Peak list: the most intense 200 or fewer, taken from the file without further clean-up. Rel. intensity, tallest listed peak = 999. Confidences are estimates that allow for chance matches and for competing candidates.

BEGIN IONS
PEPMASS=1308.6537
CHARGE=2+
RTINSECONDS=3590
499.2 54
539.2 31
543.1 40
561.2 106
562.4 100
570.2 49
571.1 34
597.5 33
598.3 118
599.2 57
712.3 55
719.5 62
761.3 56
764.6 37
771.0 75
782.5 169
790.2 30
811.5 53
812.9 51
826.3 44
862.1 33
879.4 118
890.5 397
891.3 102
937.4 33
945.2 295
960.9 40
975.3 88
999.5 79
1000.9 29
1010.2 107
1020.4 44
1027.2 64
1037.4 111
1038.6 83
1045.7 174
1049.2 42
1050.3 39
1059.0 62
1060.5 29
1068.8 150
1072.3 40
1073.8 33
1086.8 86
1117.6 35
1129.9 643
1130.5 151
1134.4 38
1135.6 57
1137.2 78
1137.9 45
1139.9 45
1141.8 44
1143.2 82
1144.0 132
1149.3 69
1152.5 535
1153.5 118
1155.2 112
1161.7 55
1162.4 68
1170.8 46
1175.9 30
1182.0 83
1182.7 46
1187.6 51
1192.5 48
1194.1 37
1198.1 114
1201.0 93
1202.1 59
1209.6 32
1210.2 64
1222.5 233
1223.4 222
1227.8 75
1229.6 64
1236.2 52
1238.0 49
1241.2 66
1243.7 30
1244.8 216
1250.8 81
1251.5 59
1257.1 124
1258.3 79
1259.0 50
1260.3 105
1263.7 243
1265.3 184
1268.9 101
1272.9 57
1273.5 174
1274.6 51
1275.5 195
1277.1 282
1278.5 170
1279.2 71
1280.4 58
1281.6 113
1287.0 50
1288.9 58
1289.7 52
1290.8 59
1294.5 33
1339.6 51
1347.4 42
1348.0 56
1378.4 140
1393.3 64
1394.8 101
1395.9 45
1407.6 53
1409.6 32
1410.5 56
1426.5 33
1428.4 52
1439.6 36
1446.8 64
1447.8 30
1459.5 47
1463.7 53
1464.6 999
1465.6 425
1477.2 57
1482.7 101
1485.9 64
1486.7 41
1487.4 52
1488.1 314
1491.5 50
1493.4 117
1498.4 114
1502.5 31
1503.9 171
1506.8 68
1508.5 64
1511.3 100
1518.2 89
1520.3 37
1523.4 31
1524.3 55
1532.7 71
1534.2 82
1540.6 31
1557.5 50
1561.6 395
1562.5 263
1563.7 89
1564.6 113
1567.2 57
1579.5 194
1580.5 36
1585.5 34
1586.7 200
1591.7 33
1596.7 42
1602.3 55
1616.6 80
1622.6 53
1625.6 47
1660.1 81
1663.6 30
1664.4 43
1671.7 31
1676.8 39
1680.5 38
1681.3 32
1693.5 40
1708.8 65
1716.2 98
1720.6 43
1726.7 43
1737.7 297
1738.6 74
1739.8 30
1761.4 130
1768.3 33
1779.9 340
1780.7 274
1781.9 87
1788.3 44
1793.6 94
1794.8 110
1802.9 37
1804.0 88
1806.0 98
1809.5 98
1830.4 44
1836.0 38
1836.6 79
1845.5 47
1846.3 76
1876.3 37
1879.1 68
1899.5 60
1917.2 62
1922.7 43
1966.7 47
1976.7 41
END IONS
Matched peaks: 499.2 [b(5)+], 543.1 [y(5)-H2O+], 561.2 [y(5)+], 570.2 [a(6)+], 598.3 [b(6)+], 599.2 [b(6)+ 13C], 879.4 [b(9)+], 975.3 [y(9)+], 1010.2 [y(20)++], 1020.4 [b(11)-NH3+], 1037.4 [b(11)+], 1038.6 [b(11)+ 13C], 1135.6 [b(12)-NH3+], 1152.5 [b(12)+], 1153.5 [b(12)+ 13C], 1209.6 [b(13)+], 1278.5 [y(12)+], 1407.6 [y(13)+], 1439.6 [b(15)+], 1464.6 [y(14)+], 1465.6 [y(14)+ 13C], 1561.6 [y(15)-H2O+], 1579.5 [y(15)+], 1580.5 [y(15)+ 13C], 1663.6 [y(16)-NH3+], 1720.6 [y(17)-NH3+], 1737.7 [y(17)+], 1738.6 [y(17)+ 13C]
Peptide call: VDKGVVPLAGTDGETTTQ[Deamidated]GLDGLSER (prob. 40%)
Measured neutral mass: 2615.293 Da

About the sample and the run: Digestion enzyme: trypsin. Frag. method: CID. Fragment tolerance: 0.5 m/z.